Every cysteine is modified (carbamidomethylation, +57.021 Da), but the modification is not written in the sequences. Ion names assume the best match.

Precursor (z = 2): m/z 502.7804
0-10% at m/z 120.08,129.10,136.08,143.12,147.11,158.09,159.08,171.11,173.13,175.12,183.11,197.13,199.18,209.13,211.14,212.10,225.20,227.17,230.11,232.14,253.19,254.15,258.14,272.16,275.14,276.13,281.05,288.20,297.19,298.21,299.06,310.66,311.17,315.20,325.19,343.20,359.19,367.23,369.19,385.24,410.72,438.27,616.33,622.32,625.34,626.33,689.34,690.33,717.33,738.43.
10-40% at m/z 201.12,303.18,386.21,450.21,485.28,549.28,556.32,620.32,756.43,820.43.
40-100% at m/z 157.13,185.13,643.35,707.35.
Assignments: 143.12 = AV-28 internal, 157.13 = a2, 158.09 = y1-17, 159.08 = SA internal, 171.11 = AV internal, 173.13 = IS-28 internal, 175.12 = y1, 183.11 = IS-18 internal, 185.13 = b2, 199.18 = LI-28 internal, 201.12 = IS internal, 227.17 = LI internal, 232.14 = y2, 254.15 = ISA-18 internal, 258.14 = SAV internal, 272.16 = ISA internal, 275.14 = y5^2+, 298.21 = b3, 303.18 = y3, 310.66 = y6^2+, 367.23 = b4-18, 385.24 = b4, 386.21 = y4-64, 410.72 = y8^2+, 438.27 = b5-18, 450.21 = y4, 485.28 = y5-64, 549.28 = y5, 556.32 = y6-64, 620.32 = y6, 643.35 = y7-64, 689.34 = y7-18, 690.33 = y7-17, 707.35 = y7, 756.43 = y8-64, 820.43 = y8
Top hit: ALISAVM[Oxidation]AGR (almost certain, 99%)
Modifications: oxidation on M7
Elemental formula: C42H77N13O13S
Calculated mass: 1003.5485 Da
Bonds covered: 8 of 9
Organism: Homo sapiens
Precursor neutral mass: 1003.546 Da

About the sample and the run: Source organism: Homo sapiens. The fragments were produced by HCD.